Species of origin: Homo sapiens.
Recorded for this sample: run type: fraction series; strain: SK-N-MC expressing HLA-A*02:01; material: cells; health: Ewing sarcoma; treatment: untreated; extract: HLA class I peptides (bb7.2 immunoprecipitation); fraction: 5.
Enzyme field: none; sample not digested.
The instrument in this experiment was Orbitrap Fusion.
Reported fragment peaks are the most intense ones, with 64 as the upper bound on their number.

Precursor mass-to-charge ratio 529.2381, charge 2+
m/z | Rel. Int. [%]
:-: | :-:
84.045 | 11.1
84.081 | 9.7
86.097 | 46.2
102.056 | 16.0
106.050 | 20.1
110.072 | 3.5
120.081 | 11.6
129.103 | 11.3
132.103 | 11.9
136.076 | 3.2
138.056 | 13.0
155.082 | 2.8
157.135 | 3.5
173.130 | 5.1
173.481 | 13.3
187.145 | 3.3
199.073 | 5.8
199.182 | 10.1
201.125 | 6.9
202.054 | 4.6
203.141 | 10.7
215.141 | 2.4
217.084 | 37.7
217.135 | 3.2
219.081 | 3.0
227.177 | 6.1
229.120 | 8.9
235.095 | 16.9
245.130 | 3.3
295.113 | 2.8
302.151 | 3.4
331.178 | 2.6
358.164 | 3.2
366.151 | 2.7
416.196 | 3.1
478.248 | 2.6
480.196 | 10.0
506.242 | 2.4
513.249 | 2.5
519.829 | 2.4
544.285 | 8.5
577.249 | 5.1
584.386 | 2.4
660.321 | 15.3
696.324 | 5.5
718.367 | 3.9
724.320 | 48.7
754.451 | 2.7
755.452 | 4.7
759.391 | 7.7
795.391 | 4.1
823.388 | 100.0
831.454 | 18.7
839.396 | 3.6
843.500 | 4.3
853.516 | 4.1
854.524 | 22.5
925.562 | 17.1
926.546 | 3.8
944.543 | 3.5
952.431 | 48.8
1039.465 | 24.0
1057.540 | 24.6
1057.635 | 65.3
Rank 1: AM[+15.9949]FGGPFVES (secure)
Modified residues: oxidation on M2 | Monoisotopic mass: 1056.4586 Da | Intensity explained: 48% | Backbone bonds with an ion: 7 of 9 | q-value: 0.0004 | Organism: Homo sapiens | Precursor neutral mass: 1056.462 Da
Ions assigned: 106.050 [y1], 235.095 [y2], 839.396 [y8], 219.081 [b2], 366.151 [b3], 480.196 [b5], 577.249 [b6], 724.320 [b7], 823.388 [b8], 952.431 [b9], 217.084 [y2-H2O], 155.082 [b2-CH4SO], 302.151 [b3-CH4SO], 416.196 [b5-CH4SO], 513.249 [b6-CH4SO], 660.321 [b7-CH4SO], 759.391 [b8-CH4SO], 696.324 [a7], 795.391 [a8], 84.045 [imm. E-H2O], 102.056 [imm. E], 120.081 [imm. F]